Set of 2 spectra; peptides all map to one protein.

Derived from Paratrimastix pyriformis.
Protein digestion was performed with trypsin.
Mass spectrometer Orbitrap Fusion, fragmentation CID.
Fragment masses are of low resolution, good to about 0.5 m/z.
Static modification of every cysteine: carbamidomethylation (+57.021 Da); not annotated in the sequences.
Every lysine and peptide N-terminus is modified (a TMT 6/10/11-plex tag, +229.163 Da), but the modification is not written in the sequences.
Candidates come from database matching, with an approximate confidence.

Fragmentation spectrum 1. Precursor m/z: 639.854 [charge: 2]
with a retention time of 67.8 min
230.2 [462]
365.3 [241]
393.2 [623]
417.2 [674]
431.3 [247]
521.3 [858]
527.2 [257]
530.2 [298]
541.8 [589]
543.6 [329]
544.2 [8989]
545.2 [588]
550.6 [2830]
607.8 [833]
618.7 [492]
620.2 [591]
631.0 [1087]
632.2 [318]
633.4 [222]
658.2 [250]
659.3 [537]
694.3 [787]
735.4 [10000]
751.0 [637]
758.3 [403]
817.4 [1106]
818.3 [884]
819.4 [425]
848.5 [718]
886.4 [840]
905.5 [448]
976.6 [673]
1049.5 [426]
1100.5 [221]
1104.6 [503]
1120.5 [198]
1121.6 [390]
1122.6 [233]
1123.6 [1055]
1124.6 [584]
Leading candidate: YQVDIGAQR, 99%
Fragment ions: 431.3: y4 | 544.2: y5 +I | 659.3: y6 +D | 758.3: y7 +V | 886.4: y8 +Q | 393.2: b1 +Y | 521.3: b2 +Q | 620.2: b3 +V | 735.4: b4 +D | 848.5: b5 +I | 905.5: b6 +G | 976.6: b7 +A | 1104.6: b8 +Q | 527.2: y5-NH3 | 365.3: a1 | 631.0: precursor-H2O^2 | 545.2: y5 iso1

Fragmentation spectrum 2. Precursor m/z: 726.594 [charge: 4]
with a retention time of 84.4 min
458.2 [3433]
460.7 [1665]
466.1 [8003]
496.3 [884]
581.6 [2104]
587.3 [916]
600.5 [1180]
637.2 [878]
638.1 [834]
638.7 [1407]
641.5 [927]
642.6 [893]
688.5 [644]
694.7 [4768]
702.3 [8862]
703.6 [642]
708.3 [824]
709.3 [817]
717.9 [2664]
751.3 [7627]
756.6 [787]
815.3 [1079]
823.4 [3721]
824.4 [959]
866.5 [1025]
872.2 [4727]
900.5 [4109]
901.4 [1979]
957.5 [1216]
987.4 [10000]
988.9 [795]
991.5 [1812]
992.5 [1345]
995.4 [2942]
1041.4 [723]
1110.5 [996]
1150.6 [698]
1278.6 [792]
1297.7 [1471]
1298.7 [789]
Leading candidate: DSLYDPALGPIDHHDCCATCK, 99%
Fragment ions: 637.2: y3 +TCK | 872.2: y12^2 | 900.5: y13^2 +G | 1041.4: y16^2 +PAL | 694.7: y16^3 | 991.5: b7 | 756.6: b18^3 | 688.5: y16-H2O^3 | 708.3: y4 or b4 | 823.4: b5 or y11^2

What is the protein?
DNA-directed RNA polymerase subunit (PAPYR_4329, A0ABQ8UK52).